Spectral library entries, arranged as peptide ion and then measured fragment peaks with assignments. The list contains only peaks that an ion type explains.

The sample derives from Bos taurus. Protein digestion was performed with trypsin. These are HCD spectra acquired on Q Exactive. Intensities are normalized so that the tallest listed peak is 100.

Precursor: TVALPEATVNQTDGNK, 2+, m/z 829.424
    272.160;100 [b3]
    1273.604;96 [y12]
    1538.784;51 [y15-H2O]
    201.123;45 [b2]
    637.305;36 [y12++]
    173.128;19 [a2]
    1256.575;10 [y12-NH3]
    776.347;10 [y7]
    385.244;9 [b4]
    976.469;9 [y9]
    357.249;9 [a4]
    1047.503;9 [y10]
    693.839;8 [y13++]
    227.102;8 [internal PE]
    1255.592;7 [y12-H2O]
    875.424;6 [y8]
    367.234;6 [b4-H2O]
    318.176;4 [y3]
    147.114;4 [y1]
ID confidence: 99%

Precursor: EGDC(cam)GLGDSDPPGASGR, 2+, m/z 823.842
    641.337;100 [y7]
    1015.442;24 [y11]
    501.140;13 [b5-H2O]
    319.172;10 [y3]
    544.285;8 [y6]
    632.234;8 [b6]
    614.226;8 [b6-H2O]
    447.231;6 [y5]
    1185.557;6 [y13]
    1006.335;5 [b10]
    843.394;5 [y9]
    1128.531;4 [y12]
    958.426;4 [y10]
    604.237;4 [a6]
    519.147;4 [b5]
    284.089;3 [b3-H2O]
    331.144;3 [internal C(cam)GL]
    756.366;3 [y8]
    175.119;2 [y1]
    232.140;2 [y2]
    997.428;2 [y11-H2O]
    671.242;2 [b7-H2O]
    804.279;2 [b8]
    187.070;2 [b2]
    343.164;2 [internal GLGD]
    276.065;1 [internal DC(cam)]
    444.115;1 [b4-H2O]
    333.084;1 [internal GDC(cam)]
    624.301;1 [y7-NH3]
ID confidence: 99%